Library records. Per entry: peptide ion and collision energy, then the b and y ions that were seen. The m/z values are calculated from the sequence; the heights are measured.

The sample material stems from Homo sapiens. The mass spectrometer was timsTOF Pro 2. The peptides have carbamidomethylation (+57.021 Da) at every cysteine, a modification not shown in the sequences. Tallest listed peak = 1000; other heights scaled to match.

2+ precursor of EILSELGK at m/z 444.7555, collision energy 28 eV
> 243.134 -> 314 "b(2)"
> 317.218 -> 291 "y(3)"
> 443.250 -> 277 "b(4)"
> 446.261 -> 468 "y(4)"
> 533.293 -> 1000 "y(5)"
> 646.377 -> 405 "y(6)"
> 759.461 -> 223 "y(7)"

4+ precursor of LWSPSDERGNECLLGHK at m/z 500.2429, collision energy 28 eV
> 284.172 -> 664 "y(2)"
> 300.171 -> 531 "b(2)"
> 341.193 -> 336 "y(3)"
> 454.277 -> 414 "y(4)"
> 567.361 -> 461 "y(5)"
> 592.304 -> 406 "y(10)++"
> 636.286 -> 781 "b(11)++"
> 656.825 -> 422 "y(11)++"
> 714.338 -> 859 "y(12)++"
> 727.392 -> 398 "y(6)"
> 757.854 -> 1000 "y(13)++"
> 806.381 -> 742 "y(14)++"
> 849.897 -> 617 "y(15)++"
> 856.435 -> 406 "y(7)"

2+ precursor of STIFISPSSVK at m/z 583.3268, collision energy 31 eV
> 302.171 -> 284 "b(3)"
> 333.213 -> 112 "y(3)"
> 420.245 -> 151 "y(4)"
> 449.239 -> 126 "b(4)"
> 517.298 -> 210 "y(5)"
> 562.324 -> 64 "b(5)"
> 604.330 -> 876 "y(6)"
> 649.356 -> 71 "b(6)"
> 717.414 -> 325 "y(7)"
> 746.408 -> 36 "b(7)"
> 864.483 -> 1000 "y(8)"
> 977.567 -> 248 "y(9)"